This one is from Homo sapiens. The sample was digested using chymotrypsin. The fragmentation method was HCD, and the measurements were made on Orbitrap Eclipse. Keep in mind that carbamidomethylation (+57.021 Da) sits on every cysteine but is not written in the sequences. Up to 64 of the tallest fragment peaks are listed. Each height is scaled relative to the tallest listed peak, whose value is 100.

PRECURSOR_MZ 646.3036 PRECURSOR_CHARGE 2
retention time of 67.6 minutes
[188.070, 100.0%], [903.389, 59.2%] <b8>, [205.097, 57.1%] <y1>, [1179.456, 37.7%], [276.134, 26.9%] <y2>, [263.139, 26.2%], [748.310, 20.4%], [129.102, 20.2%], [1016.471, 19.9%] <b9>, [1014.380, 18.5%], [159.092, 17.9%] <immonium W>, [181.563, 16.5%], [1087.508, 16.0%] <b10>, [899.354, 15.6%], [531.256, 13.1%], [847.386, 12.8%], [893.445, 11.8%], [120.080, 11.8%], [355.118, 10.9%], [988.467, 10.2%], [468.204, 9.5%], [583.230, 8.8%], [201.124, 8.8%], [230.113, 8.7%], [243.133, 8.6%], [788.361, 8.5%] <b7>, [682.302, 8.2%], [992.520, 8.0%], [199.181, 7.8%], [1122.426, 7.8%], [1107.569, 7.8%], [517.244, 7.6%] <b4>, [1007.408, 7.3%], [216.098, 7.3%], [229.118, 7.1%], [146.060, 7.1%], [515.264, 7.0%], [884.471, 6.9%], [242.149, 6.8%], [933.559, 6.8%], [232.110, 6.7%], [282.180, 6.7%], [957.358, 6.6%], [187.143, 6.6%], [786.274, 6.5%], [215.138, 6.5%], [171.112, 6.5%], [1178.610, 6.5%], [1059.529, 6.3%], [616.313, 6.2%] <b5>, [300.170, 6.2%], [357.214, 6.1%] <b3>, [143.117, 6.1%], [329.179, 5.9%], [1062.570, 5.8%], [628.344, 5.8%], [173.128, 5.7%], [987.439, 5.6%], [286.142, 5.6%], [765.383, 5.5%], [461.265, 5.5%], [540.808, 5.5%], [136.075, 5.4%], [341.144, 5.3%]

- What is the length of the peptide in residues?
  11 residues.

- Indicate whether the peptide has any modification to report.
  No modifications to list.

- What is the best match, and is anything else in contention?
  KVECVGDDIAW
Estimated probability: 0.99
Other possibilities: none close
Another precursor seems to contribute: IGDCVGCHLDF/2 at m/z 646.77, with b2 171.112, b3 286.142, y4 531.256, y6 748.310, b8 899.354, y8 1007.408, y10 1179.456